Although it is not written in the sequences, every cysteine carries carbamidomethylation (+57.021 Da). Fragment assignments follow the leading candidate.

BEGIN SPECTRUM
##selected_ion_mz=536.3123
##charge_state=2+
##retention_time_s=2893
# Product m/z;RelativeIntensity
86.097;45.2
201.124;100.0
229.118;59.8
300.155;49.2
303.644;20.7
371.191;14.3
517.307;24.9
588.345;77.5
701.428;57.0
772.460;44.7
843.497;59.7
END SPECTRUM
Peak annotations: {"y5": 517.307, "y6 +A": 588.345, "y7 +L": 701.428, "y8 +A": 772.460, "y9 +A": 843.497, "b2 +DL": 229.118, "b3 +A": 300.155, "b4 +A": 371.191, "a2": 201.124, "imm(L/I)": 86.097}
Top candidate: DLAALAALSAR
Match probability: 0.99
Molecular formula: C46H82N14O15 | Theoretical neutral mass: 1070.6084 Da | Error: +1.5 ppm | Measured neutral mass: 1070.610 Da | Order taken from the database: D1-L2, A7-R11

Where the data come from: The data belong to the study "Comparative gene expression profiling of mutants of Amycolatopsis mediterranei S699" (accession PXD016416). This sample is of Amycolatopsis mediterranei S699 origin. Sample details: material: cells. The digesting enzyme was trypsin. Which instrument? Q Exactive.